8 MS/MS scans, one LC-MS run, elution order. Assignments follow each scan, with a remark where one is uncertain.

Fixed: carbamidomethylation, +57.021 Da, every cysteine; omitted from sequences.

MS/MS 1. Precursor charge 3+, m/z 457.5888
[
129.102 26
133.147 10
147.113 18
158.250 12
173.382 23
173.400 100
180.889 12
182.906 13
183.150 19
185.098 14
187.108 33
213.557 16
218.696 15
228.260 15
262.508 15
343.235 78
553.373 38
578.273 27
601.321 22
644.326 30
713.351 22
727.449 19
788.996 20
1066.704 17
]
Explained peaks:
343.235: y3
553.373: y5
644.326: b6
129.102: y1-H2O
713.351: b7-H2O
147.113: y1
Putative peptide: SKAELDSSPIPVK, probability 0.90
Modified residues: none | Calculated mass: 1369.7453 Da | Share of listed intensity explained: 35% | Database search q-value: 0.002 | Protein's organism: Ferrimicrobium acidiphilum | Stretches of unproven order: S1-D6, P9-I10, P11-V12

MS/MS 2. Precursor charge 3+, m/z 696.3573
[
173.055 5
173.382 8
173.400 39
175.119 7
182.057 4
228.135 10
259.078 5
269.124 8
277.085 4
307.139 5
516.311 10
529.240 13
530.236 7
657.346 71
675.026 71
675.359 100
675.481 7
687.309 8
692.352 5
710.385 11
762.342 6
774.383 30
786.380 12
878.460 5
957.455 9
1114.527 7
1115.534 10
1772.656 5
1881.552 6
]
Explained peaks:
675.359: p-CH4SO³⁺ isotope
657.346: y11²⁺
675.026: p-CH4SO³⁺
774.383: b6
529.240: b4-NH3
786.380: b13²⁺
710.385: b6-CH4SO
516.311: y4
175.119: y1
Putative peptide: LRM(+15.99)EIDSRPNEVDIVER, probability 0.60

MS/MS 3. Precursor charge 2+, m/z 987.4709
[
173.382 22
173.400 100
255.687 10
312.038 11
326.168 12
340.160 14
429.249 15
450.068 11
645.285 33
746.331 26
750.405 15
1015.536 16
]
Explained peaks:
645.285: y6
746.331: y7
429.249: b4
340.160: internal PNQ
Putative peptide: LAMLIEEEEGLTPNQASE, probability 0.60

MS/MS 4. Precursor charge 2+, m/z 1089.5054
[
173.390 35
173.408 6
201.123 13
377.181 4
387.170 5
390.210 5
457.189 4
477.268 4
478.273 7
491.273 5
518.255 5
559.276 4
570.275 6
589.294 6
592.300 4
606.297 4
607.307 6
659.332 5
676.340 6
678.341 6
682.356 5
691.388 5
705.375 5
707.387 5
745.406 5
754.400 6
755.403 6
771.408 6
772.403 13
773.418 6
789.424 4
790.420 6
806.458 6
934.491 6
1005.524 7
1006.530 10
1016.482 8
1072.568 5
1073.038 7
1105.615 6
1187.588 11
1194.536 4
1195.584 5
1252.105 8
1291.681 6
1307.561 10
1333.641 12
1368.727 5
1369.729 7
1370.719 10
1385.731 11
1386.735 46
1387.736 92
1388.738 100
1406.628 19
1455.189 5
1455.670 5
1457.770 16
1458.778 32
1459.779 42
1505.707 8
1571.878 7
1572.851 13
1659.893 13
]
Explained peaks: none made
Putative peptide: unassigned

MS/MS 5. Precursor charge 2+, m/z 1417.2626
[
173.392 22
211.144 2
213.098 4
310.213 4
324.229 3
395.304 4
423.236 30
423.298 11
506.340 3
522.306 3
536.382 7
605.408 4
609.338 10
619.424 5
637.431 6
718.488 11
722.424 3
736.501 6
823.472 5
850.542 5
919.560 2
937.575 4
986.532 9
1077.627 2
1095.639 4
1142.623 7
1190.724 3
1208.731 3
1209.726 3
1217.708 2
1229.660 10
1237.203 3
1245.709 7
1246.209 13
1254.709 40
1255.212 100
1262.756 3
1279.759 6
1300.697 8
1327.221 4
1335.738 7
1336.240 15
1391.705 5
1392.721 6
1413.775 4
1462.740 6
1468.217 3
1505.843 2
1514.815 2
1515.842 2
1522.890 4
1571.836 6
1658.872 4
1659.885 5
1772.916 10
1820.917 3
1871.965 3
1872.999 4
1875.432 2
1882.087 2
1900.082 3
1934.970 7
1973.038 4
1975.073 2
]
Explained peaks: none made
Putative peptide: no peptide assigned

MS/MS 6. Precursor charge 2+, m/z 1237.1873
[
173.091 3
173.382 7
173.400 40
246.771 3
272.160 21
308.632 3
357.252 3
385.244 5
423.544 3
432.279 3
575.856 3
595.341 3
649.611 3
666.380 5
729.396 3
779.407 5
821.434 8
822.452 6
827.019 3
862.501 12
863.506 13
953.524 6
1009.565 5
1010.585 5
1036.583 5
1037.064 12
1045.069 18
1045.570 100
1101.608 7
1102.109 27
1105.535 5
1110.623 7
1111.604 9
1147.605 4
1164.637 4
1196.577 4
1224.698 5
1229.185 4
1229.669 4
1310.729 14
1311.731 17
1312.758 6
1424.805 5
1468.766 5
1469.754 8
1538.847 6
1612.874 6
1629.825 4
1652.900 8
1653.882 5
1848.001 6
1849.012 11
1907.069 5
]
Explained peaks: none made
Putative peptide: unassigned

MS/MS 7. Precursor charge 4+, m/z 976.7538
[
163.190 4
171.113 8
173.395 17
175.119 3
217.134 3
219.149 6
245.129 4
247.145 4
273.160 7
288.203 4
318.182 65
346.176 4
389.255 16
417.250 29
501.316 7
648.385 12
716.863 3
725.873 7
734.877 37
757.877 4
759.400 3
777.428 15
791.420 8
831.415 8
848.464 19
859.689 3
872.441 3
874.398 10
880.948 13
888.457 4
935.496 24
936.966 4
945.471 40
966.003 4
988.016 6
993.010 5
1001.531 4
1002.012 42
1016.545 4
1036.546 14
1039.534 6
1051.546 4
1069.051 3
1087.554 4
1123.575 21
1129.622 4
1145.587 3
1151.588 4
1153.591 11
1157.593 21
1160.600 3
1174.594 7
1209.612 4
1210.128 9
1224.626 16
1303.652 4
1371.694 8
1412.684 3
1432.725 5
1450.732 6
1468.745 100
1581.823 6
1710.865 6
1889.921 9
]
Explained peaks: none made
Putative peptide: no confident match

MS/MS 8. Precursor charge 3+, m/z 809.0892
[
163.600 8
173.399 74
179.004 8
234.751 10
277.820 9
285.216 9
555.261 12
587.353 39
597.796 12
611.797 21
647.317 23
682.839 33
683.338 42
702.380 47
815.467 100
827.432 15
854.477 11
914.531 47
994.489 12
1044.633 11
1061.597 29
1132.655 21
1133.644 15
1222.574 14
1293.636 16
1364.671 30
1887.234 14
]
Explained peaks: none made
Putative peptide: none found

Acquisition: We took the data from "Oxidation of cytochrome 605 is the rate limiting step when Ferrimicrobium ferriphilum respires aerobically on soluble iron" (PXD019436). The sample was taken from Ferrimicrobium acidiphilum DSM 19497. Recorded for this sample: run type: fraction series; strain: DSM 19497; material: cells; fraction: basic reverse phase fraction 05. Digested with trypsin. Instrument = Orbitrap Fusion; fragmentation = HCD.